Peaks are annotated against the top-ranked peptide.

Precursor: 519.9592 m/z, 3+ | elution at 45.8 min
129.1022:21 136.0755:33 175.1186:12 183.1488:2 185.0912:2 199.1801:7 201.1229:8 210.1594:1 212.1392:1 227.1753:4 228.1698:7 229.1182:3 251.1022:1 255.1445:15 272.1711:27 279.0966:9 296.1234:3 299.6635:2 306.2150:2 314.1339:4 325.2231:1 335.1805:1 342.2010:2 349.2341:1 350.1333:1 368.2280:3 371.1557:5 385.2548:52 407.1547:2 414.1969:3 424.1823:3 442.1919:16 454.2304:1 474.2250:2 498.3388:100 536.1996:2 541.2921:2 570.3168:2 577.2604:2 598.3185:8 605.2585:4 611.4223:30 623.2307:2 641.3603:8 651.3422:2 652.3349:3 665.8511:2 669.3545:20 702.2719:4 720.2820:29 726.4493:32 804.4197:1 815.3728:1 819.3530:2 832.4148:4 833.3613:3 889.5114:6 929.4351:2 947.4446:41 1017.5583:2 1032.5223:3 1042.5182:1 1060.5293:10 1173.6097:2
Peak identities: 175.12 [y1]; 272.17 [y2]; 385.25 [y3]; 498.34 [y4]; 611.42 [y5]; 306.22 [y5(2+)]; 726.45 [y6]; 889.51 [y7]; 665.85 [y12(2+)]; 228.17 [b2]; 325.22 [b3]; 541.29 [b5]; 598.32 [b6]; 299.66 [b6(2+)]; 669.35 [b7]; 335.18 [b7(2+)]; 832.41 [b8]; 947.44 [b9]; 474.23 [b9(2+)]; 1060.53 [b10]; 1173.61 [b11]; 255.14 [y2-17]; 368.23 [y3-17]; 210.16 [b2-18]; 651.34 [b7-18]; 652.33 [b7-17]; 929.44 [b9-18]; 1042.52 [b10-18]; 641.36 [a7]; 804.42 [a8]; 185.09 [internal-PS]; 199.18 [internal-II-28]; 201.12 [internal-DI-28]; 227.18 [internal-II]; 229.12 [internal-DI]; 251.10 [internal-YD-28]; 279.10 [internal-YD]; 296.12 [internal-PSE-18]; 314.13 [internal-PSE]; 342.20 [internal-DII]; 350.13 [internal-AYD]; 371.16 [internal-PSEG]; 407.15 [internal-GAYD]; 442.19 [internal-PSEGA]; 605.26 [internal-PSEGAY]; 136.08 [imm Y]
Putative peptide: KVPSEGAYDIILPR
Est. probability: 99%
Share of listed intensity explained: 86%; Bonds covered: 11 of 13; Taxon: Homo sapiens; Residues whose order the peaks leave open: K1-V2, S4-E5

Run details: The sample derives from Homo sapiens. Dissociation method: HCD.